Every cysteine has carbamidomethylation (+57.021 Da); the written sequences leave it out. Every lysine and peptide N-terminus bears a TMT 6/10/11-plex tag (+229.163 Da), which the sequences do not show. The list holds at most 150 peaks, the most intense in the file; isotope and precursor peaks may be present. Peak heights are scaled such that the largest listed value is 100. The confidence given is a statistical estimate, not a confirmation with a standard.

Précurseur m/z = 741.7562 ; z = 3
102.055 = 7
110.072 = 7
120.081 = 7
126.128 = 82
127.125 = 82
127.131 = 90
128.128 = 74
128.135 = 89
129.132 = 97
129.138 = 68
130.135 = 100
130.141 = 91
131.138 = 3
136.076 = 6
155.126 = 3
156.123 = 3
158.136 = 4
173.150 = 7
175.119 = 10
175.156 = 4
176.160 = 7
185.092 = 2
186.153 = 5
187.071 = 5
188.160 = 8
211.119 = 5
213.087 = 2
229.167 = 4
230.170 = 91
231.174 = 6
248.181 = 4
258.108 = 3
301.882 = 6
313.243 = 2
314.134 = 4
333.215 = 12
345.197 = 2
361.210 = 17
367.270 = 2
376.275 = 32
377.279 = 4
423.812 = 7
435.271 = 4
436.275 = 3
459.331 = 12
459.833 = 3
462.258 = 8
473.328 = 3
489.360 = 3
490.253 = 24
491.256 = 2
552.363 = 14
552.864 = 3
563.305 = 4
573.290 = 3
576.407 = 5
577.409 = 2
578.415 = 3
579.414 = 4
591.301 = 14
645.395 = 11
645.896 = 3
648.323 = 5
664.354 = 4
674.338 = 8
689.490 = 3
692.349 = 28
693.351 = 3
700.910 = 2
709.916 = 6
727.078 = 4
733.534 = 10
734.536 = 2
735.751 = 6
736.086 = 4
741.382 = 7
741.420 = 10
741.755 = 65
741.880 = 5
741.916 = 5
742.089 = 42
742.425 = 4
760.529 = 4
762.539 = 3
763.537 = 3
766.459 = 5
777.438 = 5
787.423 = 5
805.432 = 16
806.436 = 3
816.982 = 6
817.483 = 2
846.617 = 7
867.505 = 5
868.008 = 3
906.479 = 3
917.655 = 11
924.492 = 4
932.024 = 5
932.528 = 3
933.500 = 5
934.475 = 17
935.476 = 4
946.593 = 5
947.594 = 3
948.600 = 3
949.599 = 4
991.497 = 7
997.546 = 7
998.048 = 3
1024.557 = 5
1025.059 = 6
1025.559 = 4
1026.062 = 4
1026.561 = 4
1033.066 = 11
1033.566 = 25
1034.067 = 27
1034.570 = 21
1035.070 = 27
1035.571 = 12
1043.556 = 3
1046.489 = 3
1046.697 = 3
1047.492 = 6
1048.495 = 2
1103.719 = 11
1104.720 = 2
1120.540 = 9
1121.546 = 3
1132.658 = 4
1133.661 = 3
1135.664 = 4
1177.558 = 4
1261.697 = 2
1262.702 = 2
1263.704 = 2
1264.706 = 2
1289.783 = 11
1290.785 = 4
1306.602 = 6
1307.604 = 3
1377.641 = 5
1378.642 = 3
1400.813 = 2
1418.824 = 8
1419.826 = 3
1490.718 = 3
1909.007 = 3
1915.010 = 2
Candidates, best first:
- METTIEGEGEALKK 0.99
Theoretical neutral mass: 2222.2437 Da; Share of listed intensity explained: 79%; Cleavages seen: 13 of 13; Protein match: Cordon-bleu protein-like 1 (Cobll1, Q3UMF0)
What each peak is:
- 102.055: immonium E
- 126.128: tag reporter
- 127.125: tag reporter
- 127.131: tag reporter
- 128.128: tag reporter
- 128.135: tag reporter
- 129.132: tag reporter
- 129.138: tag reporter
- 130.135: tag reporter
- 130.141: tag reporter
- 131.138: tag reporter
- 187.071: EG internal
- 230.170: cleaved tag
- 231.174: cleaved tag iso1
- 258.108: GEA internal
- 333.215: a1
- 361.210: b1
- 367.270: y2++
- 376.275: y1
- 377.279: y1 iso1
- 423.812: y3++
- 459.331: y4++
- 459.833: y4++ iso1
- 462.258: a2
- 490.253: b2
- 491.256: b2 iso1
- 552.363: y6++
- 552.864: y6++ iso1
- 563.305: a3
- 573.290: b3-H2O
- 591.301: b3
- 645.395: y8++
- 645.896: y8++ iso1
- 664.354: a4
- 674.338: b4-H2O
- 692.349: b4
- 693.351: b4 iso1
- 700.910: y9-H2O++
- 709.916: y9++
- 733.534: y2
- 734.536: y2 iso1
- 735.751: precursor-H2O+++
- 736.086: precursor-H2O+++ iso1
- 741.755: precursor+++
- 742.089: precursor+++ iso1
- 742.425: precursor+++ iso2
- 766.459: y10++
- 777.438: a5
- 787.423: b5-H2O
- 805.432: b5
- 806.436: b5 iso1
- 816.982: y11++
- 817.483: y11++ iso1
- 846.617: y3
- 867.505: y12++
- 868.008: y12++ iso1
- 906.479: a6
- 917.655: y4
- 924.492: b13++
- 932.024: y13++
- 932.528: y13++ iso1
- 934.475: b6
- 935.476: b6 iso1
- 991.497: b7
- 1046.697: y5
- 1103.719: y6
- 1104.720: y6 iso1
- 1120.540: b8
- 1121.546: b8 iso1
- 1177.558: b9
- 1289.783: y8
- 1290.785: y8 iso1
- 1306.602: b10
- 1307.604: b10 iso1
- 1377.641: b11
- 1378.642: b11 iso1
- 1400.813: y9-H2O
- 1418.824: y9
- 1419.826: y9 iso1
- 1490.718: b12

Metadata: The sample was sourced from Mus musculus. Conditions of this sample: material: heart; mixed conditions: sexes and strains or genotypes in one TMT set; fraction: 3. enzyme=trypsin. Fragment spectra were generated by HCD and measured on Q Exactive HF.